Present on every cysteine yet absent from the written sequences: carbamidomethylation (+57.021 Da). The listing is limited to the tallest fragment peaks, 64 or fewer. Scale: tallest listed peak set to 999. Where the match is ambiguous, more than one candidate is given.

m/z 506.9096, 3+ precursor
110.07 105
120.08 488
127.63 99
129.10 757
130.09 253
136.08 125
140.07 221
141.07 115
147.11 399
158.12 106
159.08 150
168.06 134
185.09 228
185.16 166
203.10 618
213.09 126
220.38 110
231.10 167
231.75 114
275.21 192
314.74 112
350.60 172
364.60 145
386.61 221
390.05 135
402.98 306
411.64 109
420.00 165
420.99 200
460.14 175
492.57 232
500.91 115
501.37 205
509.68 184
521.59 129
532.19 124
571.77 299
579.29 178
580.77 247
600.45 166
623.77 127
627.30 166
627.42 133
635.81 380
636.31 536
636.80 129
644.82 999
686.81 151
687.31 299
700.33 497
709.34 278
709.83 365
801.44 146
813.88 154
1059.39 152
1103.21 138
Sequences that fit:
  TEMENEFVLIKK and a calcium ion in place of two protons (+37.947 Da), position not fixed by the fragments 0.90
From protein: Keratin, type II cytoskeletal 8 (KRT8, P05787)
Marked peaks: 147.11 = y1+, 275.21 = y2+, 501.37 = y4+, 600.45 = y5+, 579.29 = y9++, 644.82 = y10++, 709.34 = y11++, 231.10 = b2+, 686.81 = b11++, 129.10 = y1-H2O+, 130.09 = y1-NH3+, 635.81 = y10-H2O++, 636.31 = y10-NH3++, 700.33 = y11-H2O++, 213.09 = b2-H2O+, 203.10 = a2+, 500.91 = precursor-H2O+++, 120.08 = imm. F, 709.83 = y11++ isotope

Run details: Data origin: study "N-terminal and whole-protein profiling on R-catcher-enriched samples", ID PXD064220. Sampled organism(s): Homo sapiens. Experimental condition: material: cell line lysate, R-catcher-enriched proteins; treatment: R-catcher pull-down (N-terminal arginylation binder); extract: whole-protein tryptic digest, high-pH RPLC fractionated; fraction: high-pH fraction 01. Digest: trypsin. The instrument in this experiment was Q Exactive; ions were fragmented by HCD.